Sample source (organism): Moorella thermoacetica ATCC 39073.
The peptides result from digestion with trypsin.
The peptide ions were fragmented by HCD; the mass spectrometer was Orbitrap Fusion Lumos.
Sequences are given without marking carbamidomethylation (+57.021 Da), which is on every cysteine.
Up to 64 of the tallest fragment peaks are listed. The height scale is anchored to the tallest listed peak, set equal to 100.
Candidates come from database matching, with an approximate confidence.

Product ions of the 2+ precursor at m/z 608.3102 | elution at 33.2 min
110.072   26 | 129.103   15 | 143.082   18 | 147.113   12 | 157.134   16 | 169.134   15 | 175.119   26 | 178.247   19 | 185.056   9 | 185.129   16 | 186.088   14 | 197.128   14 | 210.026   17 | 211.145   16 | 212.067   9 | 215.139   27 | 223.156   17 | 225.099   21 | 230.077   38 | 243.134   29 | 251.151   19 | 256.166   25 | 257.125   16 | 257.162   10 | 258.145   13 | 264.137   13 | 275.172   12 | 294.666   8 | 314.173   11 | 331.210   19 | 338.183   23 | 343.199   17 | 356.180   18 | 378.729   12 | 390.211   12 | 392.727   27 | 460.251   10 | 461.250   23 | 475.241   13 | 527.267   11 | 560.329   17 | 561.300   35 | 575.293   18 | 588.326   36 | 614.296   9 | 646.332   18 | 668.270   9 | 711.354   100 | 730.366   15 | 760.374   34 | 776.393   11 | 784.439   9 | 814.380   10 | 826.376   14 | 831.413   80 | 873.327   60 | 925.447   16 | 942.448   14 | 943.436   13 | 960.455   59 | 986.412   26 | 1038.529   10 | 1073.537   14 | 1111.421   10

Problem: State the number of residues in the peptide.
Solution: It has 11 residues.

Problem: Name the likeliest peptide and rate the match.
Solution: AALEANANWQK (99%)

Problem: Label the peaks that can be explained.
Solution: y7 831.413, y8 960.455, y6 760.374, b3 256.166, y3 461.250, b2 143.082, y4 575.293, y5 646.332, ANA internal 257.125, y1-H2O 129.103, y9 1073.537, y8-H2O 942.448, y8-NH3 943.436, y2-NH3 258.145, y1 147.113, y2 275.172, ALE internal 314.173, y7-NH3 814.380, y2-H2O 257.162
Probably co-isolated: HLSHLPVIVDPSHGTGR (3+, m/z 608.00): y1 175.119, b2 251.151, b3 338.183, y4 390.211, b4 475.241, y5 527.267, b5 588.326, y7 711.354, y8 826.376, y9 925.447, y10 1038.529